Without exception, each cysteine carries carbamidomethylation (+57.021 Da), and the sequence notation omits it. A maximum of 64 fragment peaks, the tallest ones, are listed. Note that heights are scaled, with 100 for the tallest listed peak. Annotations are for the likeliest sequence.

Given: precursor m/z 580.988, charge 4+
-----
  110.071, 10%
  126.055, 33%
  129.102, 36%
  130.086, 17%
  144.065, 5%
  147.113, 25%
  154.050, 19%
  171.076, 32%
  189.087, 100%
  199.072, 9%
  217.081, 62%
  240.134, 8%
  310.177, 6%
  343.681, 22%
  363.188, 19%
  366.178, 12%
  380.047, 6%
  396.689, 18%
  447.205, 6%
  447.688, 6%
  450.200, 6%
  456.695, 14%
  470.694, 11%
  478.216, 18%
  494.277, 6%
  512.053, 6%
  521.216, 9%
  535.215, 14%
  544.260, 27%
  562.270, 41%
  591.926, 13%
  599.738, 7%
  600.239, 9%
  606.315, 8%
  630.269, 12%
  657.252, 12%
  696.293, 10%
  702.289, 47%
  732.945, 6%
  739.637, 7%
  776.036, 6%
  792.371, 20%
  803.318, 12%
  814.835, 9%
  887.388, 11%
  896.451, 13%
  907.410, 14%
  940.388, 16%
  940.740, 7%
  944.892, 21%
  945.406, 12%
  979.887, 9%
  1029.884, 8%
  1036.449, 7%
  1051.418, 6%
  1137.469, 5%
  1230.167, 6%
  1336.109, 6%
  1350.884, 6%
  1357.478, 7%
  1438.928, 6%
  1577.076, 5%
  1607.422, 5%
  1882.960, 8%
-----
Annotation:
m/z 110.07: imm. H
m/z 129.10: y1-H2O+
m/z 130.09: y1-NH3+
m/z 147.11: y1+
m/z 189.09: a2+
m/z 199.07: b2-H2O+
m/z 217.08: b2+
m/z 363.19: y3+
m/z 396.69: y7++
m/z 478.22: y4+
m/z 591.93: y15+++
m/z 606.32: y5+
m/z 630.27: y16+++
m/z 702.29: y18+++
m/z 792.37: y7+
m/z 887.39: y15++
m/z 907.41: y8+
m/z 944.89: y16++
m/z 979.89: b17++
m/z 1036.45: y9+
Proposed peptide: SESEDGEREHEEDGEKDSEK [confident, 99%]
Chemical formula: C89H137N27O46
Theoretical neutral mass: 2319.9211 Da
Matched intensity: 50%
From protein: Receptor-type tyrosine-protein phosphatase gamma (PTPRG, P23470)
Location: 586-605
Organism: Homo sapiens
Order not fixed by the main ion series: S1-E2, S3-E4, G6-E11, G14-E15, S18-E19

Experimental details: The sample was sourced from Homo sapiens. For digestion, trypsin was used. Fragmented using HCD.